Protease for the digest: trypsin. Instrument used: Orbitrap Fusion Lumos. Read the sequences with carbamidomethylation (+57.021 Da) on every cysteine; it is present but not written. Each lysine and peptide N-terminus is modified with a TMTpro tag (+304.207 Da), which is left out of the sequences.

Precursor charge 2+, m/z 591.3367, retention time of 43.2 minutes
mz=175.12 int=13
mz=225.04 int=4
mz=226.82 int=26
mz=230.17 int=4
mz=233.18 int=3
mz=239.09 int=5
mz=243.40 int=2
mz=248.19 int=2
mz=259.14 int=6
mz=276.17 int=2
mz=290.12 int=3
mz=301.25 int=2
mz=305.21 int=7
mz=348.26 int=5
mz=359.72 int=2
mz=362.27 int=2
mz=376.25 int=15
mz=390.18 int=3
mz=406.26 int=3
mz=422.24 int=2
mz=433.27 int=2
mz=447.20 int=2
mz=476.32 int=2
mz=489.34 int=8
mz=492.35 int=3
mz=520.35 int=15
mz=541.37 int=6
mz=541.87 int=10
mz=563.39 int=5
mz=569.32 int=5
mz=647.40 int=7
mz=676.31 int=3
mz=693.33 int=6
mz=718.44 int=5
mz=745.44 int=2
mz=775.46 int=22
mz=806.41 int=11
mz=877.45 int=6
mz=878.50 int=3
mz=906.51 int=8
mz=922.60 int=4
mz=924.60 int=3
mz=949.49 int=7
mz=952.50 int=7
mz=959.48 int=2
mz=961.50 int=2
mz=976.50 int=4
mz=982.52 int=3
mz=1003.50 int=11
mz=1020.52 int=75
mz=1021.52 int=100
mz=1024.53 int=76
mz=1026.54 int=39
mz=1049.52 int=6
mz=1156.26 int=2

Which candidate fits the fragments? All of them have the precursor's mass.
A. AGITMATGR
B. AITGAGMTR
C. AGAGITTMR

The answer is AITGAGMTR, option B.

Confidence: firm
Fragment ions:
- y1, 175.12
- y2, 276.17
- y7, 693.33
- y8, 806.41
- b1, 376.25
- b2, 489.34
- b4, 647.40
- b5, 718.44
- b6, 775.46
- b7, 906.51
- y2-NH3, 259.14
- y3-NH3, 390.18
- y4-NH3, 447.20
- y7-NH3, 676.31
- a1, 348.26
- a7, 878.50
- internal GMT, 290.12
- whole tag, 305.21